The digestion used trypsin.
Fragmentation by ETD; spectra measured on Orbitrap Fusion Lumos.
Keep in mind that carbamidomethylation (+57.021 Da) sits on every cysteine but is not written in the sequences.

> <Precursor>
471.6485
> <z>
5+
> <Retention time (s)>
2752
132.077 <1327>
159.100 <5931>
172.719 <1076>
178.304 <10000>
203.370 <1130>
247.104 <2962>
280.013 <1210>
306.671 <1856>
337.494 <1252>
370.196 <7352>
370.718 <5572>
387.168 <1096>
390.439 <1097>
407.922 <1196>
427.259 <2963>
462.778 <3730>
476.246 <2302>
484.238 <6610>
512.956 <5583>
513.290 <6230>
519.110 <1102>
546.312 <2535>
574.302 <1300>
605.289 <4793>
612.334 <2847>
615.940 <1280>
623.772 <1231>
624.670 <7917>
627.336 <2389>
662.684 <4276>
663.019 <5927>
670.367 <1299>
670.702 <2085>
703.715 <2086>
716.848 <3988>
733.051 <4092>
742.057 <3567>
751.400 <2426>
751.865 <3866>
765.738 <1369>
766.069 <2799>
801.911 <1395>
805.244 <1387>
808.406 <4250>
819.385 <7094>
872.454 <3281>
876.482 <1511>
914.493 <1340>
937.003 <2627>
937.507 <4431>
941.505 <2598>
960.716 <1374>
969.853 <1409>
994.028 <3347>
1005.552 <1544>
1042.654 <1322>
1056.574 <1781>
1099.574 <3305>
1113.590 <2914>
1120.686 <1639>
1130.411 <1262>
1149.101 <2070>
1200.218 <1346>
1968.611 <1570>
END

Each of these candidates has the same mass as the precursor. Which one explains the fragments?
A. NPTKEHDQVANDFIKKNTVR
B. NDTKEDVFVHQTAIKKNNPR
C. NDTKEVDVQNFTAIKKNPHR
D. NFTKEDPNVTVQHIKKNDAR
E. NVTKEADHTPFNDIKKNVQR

The answer is B, NDTKEDVFVHQTAIKKNNPR. The c and z ions that match come to 5 for A, 23 for B, 12 for C, 4 for D and 4 for E.

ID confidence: very strong, 99%
Ion assignments: c16^3 624.67, z3 370.20, c7 819.39, z4 484.24, z13^3 iso1 513.29, z1 159.10, c17^3 iso1 663.02, z13^3 512.96, z6^2 370.72, c5 605.29, c17^3 662.68, c14^2 808.41, c19^3 733.05, c13^2 751.87, z8^2 462.78, z19^3 742.06, c15^2 872.45, z7^2 427.26, c2 247.10, z5 612.33, z16^3 627.34, c4 476.25, z18^3 703.72, z5^2 306.67, c1 132.08